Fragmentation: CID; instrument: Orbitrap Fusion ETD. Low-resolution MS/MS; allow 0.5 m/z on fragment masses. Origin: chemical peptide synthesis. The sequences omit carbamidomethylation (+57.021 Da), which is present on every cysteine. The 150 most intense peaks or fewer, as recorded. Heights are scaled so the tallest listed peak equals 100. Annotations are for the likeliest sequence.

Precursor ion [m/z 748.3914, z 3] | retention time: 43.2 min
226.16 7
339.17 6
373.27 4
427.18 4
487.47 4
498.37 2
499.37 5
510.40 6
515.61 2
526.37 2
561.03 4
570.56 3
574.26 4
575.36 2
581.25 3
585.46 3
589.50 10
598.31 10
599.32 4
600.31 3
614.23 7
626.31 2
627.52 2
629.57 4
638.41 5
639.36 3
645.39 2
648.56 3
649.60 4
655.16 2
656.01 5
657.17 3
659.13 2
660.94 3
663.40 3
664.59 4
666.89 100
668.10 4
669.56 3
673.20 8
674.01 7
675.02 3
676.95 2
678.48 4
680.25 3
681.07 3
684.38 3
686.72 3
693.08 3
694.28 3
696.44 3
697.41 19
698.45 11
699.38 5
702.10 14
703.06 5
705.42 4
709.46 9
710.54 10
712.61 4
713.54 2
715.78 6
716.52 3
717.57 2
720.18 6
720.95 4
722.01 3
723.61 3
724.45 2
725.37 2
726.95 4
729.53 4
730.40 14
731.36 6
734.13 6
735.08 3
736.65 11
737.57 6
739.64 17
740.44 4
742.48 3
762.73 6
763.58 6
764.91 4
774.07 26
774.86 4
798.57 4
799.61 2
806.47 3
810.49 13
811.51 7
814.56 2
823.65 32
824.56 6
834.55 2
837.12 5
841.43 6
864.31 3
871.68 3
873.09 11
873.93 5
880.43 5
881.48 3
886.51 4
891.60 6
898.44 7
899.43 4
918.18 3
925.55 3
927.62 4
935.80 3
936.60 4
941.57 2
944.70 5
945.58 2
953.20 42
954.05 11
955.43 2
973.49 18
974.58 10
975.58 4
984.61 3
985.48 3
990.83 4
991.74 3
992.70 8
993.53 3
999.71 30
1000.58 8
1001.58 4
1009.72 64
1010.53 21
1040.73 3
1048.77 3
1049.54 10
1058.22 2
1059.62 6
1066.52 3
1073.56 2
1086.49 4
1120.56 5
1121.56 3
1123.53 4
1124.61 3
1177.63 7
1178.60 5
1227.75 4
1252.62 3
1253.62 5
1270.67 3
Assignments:
* 373.27 = y3
* 510.40 = y4
* 638.41 = y5
* 709.46 = y6
* 810.49 = y7
* 973.49 = y8
* 1120.56 = y9
* 1177.63 = y10
* 589.50 = y10^2+
* 702.10 = y13^2+
* 774.07 = y15^2+
* 823.65 = y16^2+
* 873.09 = y17^2+
* 953.20 = y18^2+
* 1009.72 = y19^2+
* 226.16 = b2
* 339.17 = b3
* 598.31 = b5
* 697.41 = b6
* 841.43 = b8
* 898.44 = b9
* 1066.52 = b11
* 1123.53 = b12
* 1270.67 = b13
* 992.70 = b19^2+
* 599.32 = b5 isotope
* 698.45 = b6 isotope
* 811.51 = y7 isotope
* 899.43 = b9 isotope
* 974.58 = y8 isotope
* 1121.56 = y9 isotope
* 1124.61 = b12 isotope
* 1178.60 = y10 isotope
Peptide call: PQICVVGSGPAGFYTAQHLLK (confidence 99%)
Modifications: only the fixed ones
Elemental formula: C102H159N27O28S
Theoretical neutral mass: 2242.1569 Da
Error: -2.0 ppm
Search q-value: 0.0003
Neutral mass: 2242.152 Da
Cleavage: one end was not made by the enzyme